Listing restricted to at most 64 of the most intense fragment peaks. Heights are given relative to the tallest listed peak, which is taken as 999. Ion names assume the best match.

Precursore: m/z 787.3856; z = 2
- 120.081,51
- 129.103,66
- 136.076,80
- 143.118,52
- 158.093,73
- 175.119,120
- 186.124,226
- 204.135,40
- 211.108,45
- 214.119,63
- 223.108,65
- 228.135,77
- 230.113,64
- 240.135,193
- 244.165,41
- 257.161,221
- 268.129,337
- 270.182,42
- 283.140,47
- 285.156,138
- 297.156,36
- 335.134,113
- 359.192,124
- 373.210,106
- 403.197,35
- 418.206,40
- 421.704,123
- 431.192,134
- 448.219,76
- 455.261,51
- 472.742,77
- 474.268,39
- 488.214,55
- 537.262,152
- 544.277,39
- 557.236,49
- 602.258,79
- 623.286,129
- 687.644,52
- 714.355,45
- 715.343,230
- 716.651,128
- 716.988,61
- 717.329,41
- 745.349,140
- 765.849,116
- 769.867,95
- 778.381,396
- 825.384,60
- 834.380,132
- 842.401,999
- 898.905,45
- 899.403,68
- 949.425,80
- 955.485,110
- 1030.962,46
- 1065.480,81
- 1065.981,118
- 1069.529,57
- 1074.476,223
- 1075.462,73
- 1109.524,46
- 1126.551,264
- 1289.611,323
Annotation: none made
Ranked matches: not identified
Measured neutral mass: 1572.757 Da

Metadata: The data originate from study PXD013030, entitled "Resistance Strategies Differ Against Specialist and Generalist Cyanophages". Experimental condition: organism: Synechococcus; treatment: cyanophage infection. Proteins were digested with trypsin. Setup: Q Exactive, HCD.